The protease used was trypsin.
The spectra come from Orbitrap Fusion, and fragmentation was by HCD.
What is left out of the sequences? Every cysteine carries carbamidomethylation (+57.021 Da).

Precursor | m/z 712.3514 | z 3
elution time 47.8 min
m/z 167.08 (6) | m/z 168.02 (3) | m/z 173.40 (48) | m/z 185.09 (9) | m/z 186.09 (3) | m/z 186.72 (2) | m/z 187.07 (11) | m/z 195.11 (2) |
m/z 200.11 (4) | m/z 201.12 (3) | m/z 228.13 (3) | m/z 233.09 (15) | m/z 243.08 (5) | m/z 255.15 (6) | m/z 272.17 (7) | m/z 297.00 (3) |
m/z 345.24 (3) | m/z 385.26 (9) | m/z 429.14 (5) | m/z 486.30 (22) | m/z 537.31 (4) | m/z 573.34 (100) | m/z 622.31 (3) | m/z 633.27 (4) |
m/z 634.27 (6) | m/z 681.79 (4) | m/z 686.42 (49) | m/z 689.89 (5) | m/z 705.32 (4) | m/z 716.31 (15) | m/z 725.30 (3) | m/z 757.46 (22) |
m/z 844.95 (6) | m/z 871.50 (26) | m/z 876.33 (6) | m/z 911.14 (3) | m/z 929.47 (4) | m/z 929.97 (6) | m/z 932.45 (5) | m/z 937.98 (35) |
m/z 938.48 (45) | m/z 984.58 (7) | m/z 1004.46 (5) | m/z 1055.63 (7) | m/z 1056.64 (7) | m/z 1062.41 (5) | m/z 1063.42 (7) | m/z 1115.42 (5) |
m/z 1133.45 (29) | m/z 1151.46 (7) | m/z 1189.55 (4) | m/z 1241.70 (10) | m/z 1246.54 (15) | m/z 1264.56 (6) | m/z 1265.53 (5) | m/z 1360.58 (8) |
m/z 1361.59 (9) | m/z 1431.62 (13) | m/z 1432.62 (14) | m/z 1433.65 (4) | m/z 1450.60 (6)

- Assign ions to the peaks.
  186.09 (int NA), 187.07 (int GQ(deam)), 201.12 (int LS), 228.13 (int LN), 233.09 (a2), 243.08 (b2-H2O), 255.15 (y2-NH3), 272.17 (y2), 385.26 (y3), 429.14 (b4-H2O), 486.30 (y4), 573.34 (y5), 686.42 (y6), 689.89 (y12++), 716.31 (b12-H2O++), 757.46 (y7), 844.95 (y14++), 871.50 (y8), 876.33 (b7-H2O), 929.47 (y16-NH3++), 929.97 (y16-NH3++ isotope), 932.45 (b16++), 937.98 (y16++), 938.48 (y16++ isotope), 984.58 (y9), 1055.63 (y10), 1062.41 (b8-H2O), 1063.42 (b8-H2O isotope), 1133.45 (b9-H2O), 1151.46 (b9), 1241.70 (y11), 1246.54 (b10-H2O), 1264.56 (b10), 1360.58 (b11-H2O), 1361.59 (b11-H2O isotope), 1431.62 (b12-H2O), 1432.62 (b12-NH3)

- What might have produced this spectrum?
  1) EMGQ(deam)YFHWALNALSTLPR 98%

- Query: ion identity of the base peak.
  That peak, m/z 573.34, is y5: the last 5 residues (STLPR), charge 1+.

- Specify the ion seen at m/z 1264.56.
  The ion b10 gives the peak at m/z 1264.56; it corresponds to the first 10 residues (EMGQYFHWAL), charge 1+.

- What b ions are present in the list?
  b9, b10 and b16.

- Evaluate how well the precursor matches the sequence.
  The calculated value is m/z 712.3508, and the resulting error is +0.8 ppm.